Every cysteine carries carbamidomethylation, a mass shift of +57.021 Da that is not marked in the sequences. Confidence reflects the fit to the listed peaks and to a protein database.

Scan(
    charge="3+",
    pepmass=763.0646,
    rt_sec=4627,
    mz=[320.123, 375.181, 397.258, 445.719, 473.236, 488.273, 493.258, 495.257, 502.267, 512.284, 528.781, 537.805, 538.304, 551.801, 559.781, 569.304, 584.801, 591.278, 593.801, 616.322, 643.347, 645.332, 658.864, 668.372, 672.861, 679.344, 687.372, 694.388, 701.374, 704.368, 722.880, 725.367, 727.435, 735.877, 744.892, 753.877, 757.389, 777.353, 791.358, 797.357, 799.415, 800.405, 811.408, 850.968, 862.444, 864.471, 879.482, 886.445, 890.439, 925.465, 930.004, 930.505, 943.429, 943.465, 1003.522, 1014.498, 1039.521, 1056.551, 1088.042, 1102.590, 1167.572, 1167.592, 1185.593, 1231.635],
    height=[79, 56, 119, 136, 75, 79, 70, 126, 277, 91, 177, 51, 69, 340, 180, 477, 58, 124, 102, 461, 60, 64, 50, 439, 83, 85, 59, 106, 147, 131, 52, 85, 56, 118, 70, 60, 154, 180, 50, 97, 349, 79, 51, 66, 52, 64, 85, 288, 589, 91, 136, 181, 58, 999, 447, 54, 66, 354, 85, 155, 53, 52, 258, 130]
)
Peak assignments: 943.465 [y9]; 890.439 [b9]; 569.304 [y5]; 616.322 [b12(2+)]; 1003.522 [b10]; 668.372 [y6]; 1056.551 [y10]; 799.415 [y7]; 551.801 [b11(2+)]; 886.445 [y8]; 502.267 [b10(2+)]; 1185.593 [y11]; 528.781 [y10(2+)]; 1102.590 [b11]; 757.389 [parent-NH3(3+)]; 701.374 [b14(2+)]; 445.719 [b9(2+)]; 704.368 [b7]; 1231.635 [b12]; 495.257 [y4-NH3]; 397.258 [y3]; 735.877 [b15-H2O(2+)]; 925.465 [y9-H2O]; 512.284 [y4]; 725.367 [y21(3+)]; 672.861 [b13(2+)]; 493.258 [b10-H2O(2+)]; 744.892 [b15(2+)]; 1039.521 [y10-NH3]; 1014.498 [b20(2+)]; 1167.592 [y11-H2O]; 862.444 [a9]
ID: IPGHEGIGEIVELGSMVGN[+0.9840]HLK
Confidence in the match: highly likely
Modifications: deamidation on N19
Elemental formula: C100H163N27O32S
Precursor error: +1.8 ppm
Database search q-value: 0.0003
Observed mass: 2286.172 Da
Stretches of unproven order: P2-I7, G8-E9, L21-K22

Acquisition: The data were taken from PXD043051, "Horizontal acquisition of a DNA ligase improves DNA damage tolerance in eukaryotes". Sample species: Adineta vaga. Sample details: material: whole animal soluble protein extract. Protein cleavage by trypsin. Instrument: timsTOF Pro.